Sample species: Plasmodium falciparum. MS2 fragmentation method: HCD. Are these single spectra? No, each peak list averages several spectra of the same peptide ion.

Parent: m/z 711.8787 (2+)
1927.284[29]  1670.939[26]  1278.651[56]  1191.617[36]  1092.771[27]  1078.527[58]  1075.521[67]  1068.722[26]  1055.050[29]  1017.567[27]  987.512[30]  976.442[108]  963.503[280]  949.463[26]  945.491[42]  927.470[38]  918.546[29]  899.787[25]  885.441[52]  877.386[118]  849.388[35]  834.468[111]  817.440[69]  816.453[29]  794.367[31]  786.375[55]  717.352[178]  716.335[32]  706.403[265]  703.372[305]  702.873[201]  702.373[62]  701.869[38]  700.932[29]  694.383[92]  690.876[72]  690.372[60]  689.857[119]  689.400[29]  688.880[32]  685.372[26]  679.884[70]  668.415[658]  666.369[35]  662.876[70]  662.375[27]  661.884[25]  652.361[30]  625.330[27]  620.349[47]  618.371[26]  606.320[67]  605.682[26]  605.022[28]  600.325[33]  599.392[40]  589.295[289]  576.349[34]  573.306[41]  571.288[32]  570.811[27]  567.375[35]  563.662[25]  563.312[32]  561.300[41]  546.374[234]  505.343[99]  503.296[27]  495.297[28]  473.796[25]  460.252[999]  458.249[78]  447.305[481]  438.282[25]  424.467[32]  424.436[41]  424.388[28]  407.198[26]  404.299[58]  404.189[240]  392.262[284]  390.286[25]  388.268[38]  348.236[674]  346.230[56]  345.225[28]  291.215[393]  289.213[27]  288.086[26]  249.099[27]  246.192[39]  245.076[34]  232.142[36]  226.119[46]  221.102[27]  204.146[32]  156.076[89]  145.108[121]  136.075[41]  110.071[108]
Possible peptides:
1. (+144.10)-SLDEQC(+57.02)VVGK(+144.10): confident
Modifications: an iTRAQ 4-plex tag on the N-terminus, carbamidomethylation on C6 and an iTRAQ 4-plex tag on K10 | Formula: C54[13C]6H103N15[15N]2O20S | Calculated mass: 1421.7428 Da | Matched intensity: 55% | Cleavages seen: 9 of 9
Fragment assignments:
y1	291.215
y2	348.236
y3	447.305
y4	546.374
y5	706.403
y6	834.468
y7	963.503
y8	1078.527
y9	1191.617
b1	232.142
b2	345.225
b3	460.252
b4	589.295
b5	717.352
b6	877.386
b8	1075.521
y6-NH3	817.440
y7-H2O	945.491
b4-H2O	571.288
a1	204.146
a4	561.300
a6	849.388
parent-H2O^2	702.873
parent-NH3^2	703.372
internal DE	245.076
intact tag	145.108